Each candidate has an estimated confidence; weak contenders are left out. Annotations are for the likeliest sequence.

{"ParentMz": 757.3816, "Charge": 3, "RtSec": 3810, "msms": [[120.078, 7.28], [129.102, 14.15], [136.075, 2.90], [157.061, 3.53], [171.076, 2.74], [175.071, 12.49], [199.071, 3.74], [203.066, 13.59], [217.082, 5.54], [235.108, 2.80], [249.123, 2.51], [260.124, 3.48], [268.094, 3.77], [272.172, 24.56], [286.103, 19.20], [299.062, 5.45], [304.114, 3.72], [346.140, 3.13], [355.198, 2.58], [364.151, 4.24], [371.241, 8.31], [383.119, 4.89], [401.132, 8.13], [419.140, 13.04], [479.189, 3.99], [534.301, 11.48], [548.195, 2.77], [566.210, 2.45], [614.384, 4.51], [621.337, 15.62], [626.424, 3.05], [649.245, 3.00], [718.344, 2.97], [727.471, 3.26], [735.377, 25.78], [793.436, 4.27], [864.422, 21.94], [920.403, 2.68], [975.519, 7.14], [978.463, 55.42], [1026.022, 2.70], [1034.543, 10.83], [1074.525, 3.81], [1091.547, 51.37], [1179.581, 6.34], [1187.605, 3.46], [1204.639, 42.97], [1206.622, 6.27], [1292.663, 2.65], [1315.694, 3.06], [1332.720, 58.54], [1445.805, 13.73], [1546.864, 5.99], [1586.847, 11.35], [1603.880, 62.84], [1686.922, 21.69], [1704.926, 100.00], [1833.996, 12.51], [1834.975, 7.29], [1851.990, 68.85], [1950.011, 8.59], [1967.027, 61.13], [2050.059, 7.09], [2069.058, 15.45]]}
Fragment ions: 272.172 -> y2; 371.241 -> y3; 534.301 -> y4; 621.337 -> y5; 735.377 -> y6; 864.422 -> y7; 978.463 -> y8; 1091.547 -> y9; 1204.639 -> y10; 1332.720 -> y11; 1445.805 -> y12; 1546.864 -> y13; 1603.880 -> y14; 1704.926 -> y15; 1851.990 -> y16; 1967.027 -> y17; 1034.543 -> y18++; 203.066 -> b2; 304.114 -> b3; 419.140 -> b4; 566.210 -> b5; 1179.581 -> b11; 1292.663 -> b12; 718.344 -> y6-NH3; 1074.525 -> y9-NH3; 1187.605 -> y10-NH3; 1315.694 -> y11-NH3; 1586.847 -> y14-NH3; 793.436 -> y14-H2O++; 1686.922 -> y15-H2O; 1833.996 -> y16-H2O; 1834.975 -> y16-NH3; 1950.011 -> y17-NH3; 2050.059 -> y18-H2O; 1026.022 -> y18-NH3++; 286.103 -> b3-H2O; 401.132 -> b4-H2O; 548.195 -> b5-H2O; 649.245 -> b6-H2O; 920.403 -> b9-H2O; 175.071 -> a2; 199.071 -> int. TD-H2O; 217.082 -> int. TD; 249.123 -> int. FT; 260.124 -> int. TGT; 346.140 -> int. TDF-H2O; 364.151 -> int. TDF; 120.078 -> F immonium; 136.075 -> Y immonium
Possible peptides:
#1 DSTDFTGTIKLLNENSYVPR - 99%
Modified residues: none | Mass error: +0.1 ppm | Share of listed intensity explained: 91% | Bond coverage: 17 of 19 | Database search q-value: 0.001 | Residues whose order the peaks leave open: D1-S2, P19-R20

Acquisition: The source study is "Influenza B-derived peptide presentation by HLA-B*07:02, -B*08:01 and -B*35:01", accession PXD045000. The biological source of the sample is Homo sapiens. The study identifies influenza B virus peptides presented by HLA-B*07:02, -B*08:01 and -B*35:01, using C1R B-lymphoblastoid cells transfected with each allele, infected with influenza B or left uninfected, and profiling HLA class I immunopeptidomes. This deposit holds the uninfected C1R.B*07:02 and C1R.B*35:01 samples, each split into 9 peptide fraction pools. Conditions of this sample: strain: C1R.B*07:02; material: B-lymphoblastoid cells; genotype: transfected with HLA-B*07:02; treatment: uninfected; extract: HLA class I peptides immunopurified with W6/32 antibody; fraction: pool 6. Which protease was used? None; the peptides were measured undigested. Instrument: Q Exactive.